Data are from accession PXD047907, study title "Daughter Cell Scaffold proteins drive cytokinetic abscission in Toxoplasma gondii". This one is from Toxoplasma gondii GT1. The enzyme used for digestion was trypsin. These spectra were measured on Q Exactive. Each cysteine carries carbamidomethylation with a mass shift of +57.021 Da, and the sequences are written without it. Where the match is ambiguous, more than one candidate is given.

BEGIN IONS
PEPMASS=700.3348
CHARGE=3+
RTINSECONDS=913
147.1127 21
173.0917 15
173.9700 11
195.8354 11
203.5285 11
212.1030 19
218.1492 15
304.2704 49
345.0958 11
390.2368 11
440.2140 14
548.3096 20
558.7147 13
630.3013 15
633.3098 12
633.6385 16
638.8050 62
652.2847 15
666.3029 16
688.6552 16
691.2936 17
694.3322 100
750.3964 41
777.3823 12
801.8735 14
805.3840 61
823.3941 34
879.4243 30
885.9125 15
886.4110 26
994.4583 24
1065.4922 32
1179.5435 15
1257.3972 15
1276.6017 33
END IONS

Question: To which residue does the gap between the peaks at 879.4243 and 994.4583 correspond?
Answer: The observed gap, 115.0340, agrees with the residue mass of aspartate (D), 115.0269.

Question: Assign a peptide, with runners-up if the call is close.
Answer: EAKEEVHPNADETTSATAAK
How sure: 99%

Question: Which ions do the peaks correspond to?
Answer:
147.1127  y(1)
173.0917  a(2)
212.1030  internal PN
218.1492  y(2)
390.2368  y(4)
440.2140  b(4)-H2O
548.3096  y(6)
630.3013  y(13)-NH3++
633.6385  y(18)+++
638.8050  y(13)++
666.3029  b(12)-H2O++
694.3322  precursor-H2O+++
750.3964  y(8)
805.3840  b(7)-H2O
823.3941  b(7)
879.4243  y(9)
885.9125  y(17)++
886.4110  y(17)++ isotope
994.4583  y(10)
1065.4922  y(11)
1179.5435  y(12)
1276.6017  y(13)